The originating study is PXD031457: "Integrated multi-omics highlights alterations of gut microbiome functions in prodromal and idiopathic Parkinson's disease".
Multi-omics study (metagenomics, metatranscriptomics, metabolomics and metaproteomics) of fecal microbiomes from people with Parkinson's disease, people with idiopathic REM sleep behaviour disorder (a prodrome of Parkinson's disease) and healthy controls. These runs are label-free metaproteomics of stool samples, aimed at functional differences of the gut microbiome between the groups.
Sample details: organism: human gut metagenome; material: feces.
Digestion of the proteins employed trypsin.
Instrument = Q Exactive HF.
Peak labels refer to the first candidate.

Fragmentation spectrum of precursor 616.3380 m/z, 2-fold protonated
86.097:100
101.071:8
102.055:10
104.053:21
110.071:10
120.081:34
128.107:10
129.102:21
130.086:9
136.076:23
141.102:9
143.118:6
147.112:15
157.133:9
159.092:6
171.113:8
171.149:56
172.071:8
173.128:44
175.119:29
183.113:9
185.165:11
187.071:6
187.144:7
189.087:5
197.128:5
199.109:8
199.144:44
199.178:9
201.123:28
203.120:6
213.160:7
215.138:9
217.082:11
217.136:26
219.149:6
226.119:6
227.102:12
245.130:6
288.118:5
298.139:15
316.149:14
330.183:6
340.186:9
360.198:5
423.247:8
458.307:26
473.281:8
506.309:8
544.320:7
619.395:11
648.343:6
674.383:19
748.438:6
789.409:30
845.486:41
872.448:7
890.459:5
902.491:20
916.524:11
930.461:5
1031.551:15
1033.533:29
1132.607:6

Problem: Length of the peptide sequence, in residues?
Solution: The peptide has 11 residues.

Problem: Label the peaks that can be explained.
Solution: 175.119 [y1 +R]; 458.307 [y4 +IGL]; 674.383 [y6 +TD]; 789.409 [y7 +D]; 902.491 [y8 +I]; 1033.533 [y9 +M]; 1132.607 [y10 +V]; 199.144 [b2 +VV]; 330.183 [b3 +M]; 171.149 [a2]; 86.097 [imm(L/I)]; 104.053 [imm(M)]

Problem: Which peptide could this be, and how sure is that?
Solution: VVMIDTDIGLR
Reliability: 0.99
Alternatives: none

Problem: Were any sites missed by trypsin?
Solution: The peptide contains none.

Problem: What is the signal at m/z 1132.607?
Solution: That peak, m/z 1132.607, is y10: the last 10 residues (VMIDTDIGLR), charge 1+.